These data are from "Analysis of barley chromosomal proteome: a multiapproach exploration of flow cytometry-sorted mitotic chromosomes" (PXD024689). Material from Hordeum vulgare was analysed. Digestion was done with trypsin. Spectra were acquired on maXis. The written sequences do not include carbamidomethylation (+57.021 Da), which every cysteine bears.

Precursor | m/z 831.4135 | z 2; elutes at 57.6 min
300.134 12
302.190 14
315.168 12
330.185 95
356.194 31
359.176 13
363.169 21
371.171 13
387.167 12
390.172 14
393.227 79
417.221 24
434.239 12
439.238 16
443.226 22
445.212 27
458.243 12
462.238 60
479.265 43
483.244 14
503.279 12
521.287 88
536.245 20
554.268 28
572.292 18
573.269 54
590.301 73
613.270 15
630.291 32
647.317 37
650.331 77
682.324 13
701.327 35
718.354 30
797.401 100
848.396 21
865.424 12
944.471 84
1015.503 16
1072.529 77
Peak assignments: 300.134 -> NQG internal; 315.168 -> SLN internal; 330.185 -> b(3)-H2O; 356.194 -> LNQ internal; 371.171 -> NQGA internal; 393.227 -> y(3); 434.239 -> a(4); 443.226 -> SLNQ internal; 445.212 -> b(4)-NH3; 462.238 -> b(4); 503.279 -> y(4)-H2O; 521.287 -> y(4); 572.292 -> b(5)-H2O; 573.269 -> b(5)-NH3; 590.301 -> b(5); 630.291 -> b(6)-NH3; 647.317 -> b(6); 650.331 -> y(5); 701.327 -> b(7)-NH3; 718.354 -> b(7); 797.401 -> y(6); 848.396 -> b(8)-NH3; 865.424 -> b(8); 944.471 -> y(7); 1015.503 -> y(8); 1072.529 -> y(9)
Peptide call: FSLNQGAFFEQFAR, 99%
PTMs: none
Monoisotopic mass: 1660.7998 Da
Precursor error: +7.6 ppm
Share of listed intensity explained: 81%
Backbone bonds with an ion: 8 of 13
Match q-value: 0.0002
Observed mass: 1660.812 Da